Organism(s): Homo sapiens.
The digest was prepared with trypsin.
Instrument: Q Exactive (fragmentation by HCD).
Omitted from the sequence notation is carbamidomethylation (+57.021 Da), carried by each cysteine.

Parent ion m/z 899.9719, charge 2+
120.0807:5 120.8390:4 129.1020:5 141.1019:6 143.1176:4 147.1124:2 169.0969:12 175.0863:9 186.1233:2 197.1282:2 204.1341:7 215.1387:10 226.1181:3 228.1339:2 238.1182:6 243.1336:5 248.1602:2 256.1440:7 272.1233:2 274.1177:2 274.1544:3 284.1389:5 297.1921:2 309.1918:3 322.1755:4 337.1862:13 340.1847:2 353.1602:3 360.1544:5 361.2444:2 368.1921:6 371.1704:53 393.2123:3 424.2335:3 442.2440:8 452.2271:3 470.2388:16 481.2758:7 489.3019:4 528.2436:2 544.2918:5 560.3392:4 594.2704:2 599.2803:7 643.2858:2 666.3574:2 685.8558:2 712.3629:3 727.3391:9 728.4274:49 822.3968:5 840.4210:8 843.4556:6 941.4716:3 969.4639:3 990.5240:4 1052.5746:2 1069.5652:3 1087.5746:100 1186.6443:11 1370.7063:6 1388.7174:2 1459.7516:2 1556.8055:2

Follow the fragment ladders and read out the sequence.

At charge 2+, a precursor m/z of 899.9719 gives a neutral mass of 1797.929 Da.

Beginning at water plus a proton (19.018), read the y ions from the C-terminus:
y1 147.1124: +128.0946 = K
y2 248.1602: +101.0478 = T
y3 361.2444: +113.0842 = L/I
y4 489.3019: +128.0575 = Q
y5 560.3392: +71.0373 = A
y7 728.4274: +168.0882 = a gap, perhaps A + P
y8 843.4556: +115.0282 = D
y9 990.5240: +147.0684 = F
y10 1087.5746: +97.0506 = P
y11 1186.6443: +99.0697 = V
y 1388.7174: +202.0731 = a gap, perhaps A + M, or D + S
y 1459.7516: +71.0342 = A
y 1556.8055: +97.0539 = P
From the last y ion to the intact peptide (MH+): 242.13 = a gap, perhaps E + L/I, or K + N

b series from the N-terminal end, starting value H+ (1.007):
b2 243.1336: +242.1263 = a gap, perhaps E + L/I, or K + N
b3 340.1847: +97.0511 = P
b 712.3629: +372.1782 = tentatively W + W

That gives [gap 242.1263]PA[gap 202.0731]VPFD[gap 168.0882]AQLTK; these steps do not settle the rest. Any L could be I.

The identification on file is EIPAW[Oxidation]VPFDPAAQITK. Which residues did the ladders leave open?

The gap of 242.1263 is EI, calculated 242.127.
The gap of 202.0731 is W[Oxidation], calculated 202.074.
The gap of 168.0882 is PA, calculated 168.090.
Whole peptide: calculated 1797.930 Da, measured 1797.929.

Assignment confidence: 90%
Fragment matches:
y10: 1087.57
internal PAW[Oxidation]: 371.17
y7: 728.43
internal PAW[Oxidation]V: 470.24
internal PA: 169.10
y11: 1186.64
a2: 215.14
internal PFDPAA: 599.28
internal PAAQI: 481.28
internal PA-28: 141.10
y12-18: 1370.71
y8: 843.46
internal PAAQ: 368.19
b2: 243.13
internal PFD: 360.15
y1-18: 129.10
imm(F): 120.08
y10(2+): 544.29
b3-18: 322.18
y9: 990.52
y5: 560.34
y4: 489.30
b6: 712.36
b4-18: 393.21
y10-18: 1069.57
y2: 248.16
y1: 147.11
b3: 340.18
y14: 1556.81
y12-18(2+): 685.86
y13: 1459.75
internal VP: 197.13
internal AW[Oxidation]: 274.12
internal PFDPA: 528.24
y3: 361.24
y12: 1388.72